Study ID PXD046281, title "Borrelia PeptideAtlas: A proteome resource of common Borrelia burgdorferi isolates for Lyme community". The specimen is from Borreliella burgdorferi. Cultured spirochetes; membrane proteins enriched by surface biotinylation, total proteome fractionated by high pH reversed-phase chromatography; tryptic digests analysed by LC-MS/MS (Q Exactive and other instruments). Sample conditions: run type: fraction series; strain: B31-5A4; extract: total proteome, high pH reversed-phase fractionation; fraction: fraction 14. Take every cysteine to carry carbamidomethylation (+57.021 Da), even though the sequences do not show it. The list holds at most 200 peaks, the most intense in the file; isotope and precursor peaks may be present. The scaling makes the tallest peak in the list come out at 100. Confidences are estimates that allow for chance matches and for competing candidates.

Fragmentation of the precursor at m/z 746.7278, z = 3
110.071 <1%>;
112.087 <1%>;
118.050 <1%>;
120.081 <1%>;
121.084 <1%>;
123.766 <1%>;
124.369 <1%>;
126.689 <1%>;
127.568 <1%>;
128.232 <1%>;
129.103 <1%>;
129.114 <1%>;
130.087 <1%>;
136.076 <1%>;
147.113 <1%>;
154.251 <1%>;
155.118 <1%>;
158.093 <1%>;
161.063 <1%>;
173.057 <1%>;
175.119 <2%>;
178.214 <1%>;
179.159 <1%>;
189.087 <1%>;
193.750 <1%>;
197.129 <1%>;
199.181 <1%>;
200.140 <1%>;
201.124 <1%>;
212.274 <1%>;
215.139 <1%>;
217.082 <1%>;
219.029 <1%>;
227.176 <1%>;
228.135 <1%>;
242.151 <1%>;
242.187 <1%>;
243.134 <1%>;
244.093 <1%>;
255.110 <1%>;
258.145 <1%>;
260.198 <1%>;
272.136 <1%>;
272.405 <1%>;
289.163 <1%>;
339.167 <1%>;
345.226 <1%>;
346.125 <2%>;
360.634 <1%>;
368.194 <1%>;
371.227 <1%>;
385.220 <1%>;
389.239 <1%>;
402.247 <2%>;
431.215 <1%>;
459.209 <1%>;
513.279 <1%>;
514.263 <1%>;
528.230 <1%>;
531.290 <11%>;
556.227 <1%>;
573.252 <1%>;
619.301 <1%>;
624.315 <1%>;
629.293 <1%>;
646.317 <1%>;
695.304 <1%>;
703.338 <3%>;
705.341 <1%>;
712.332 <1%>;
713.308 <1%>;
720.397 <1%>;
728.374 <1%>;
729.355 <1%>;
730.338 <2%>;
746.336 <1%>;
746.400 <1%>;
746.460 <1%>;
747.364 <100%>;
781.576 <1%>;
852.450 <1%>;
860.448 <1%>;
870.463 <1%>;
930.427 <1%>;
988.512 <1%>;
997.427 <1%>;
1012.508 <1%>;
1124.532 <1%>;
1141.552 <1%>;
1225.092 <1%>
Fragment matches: no assignments
Match: no confident match
Neutral mass: 2237.162 Da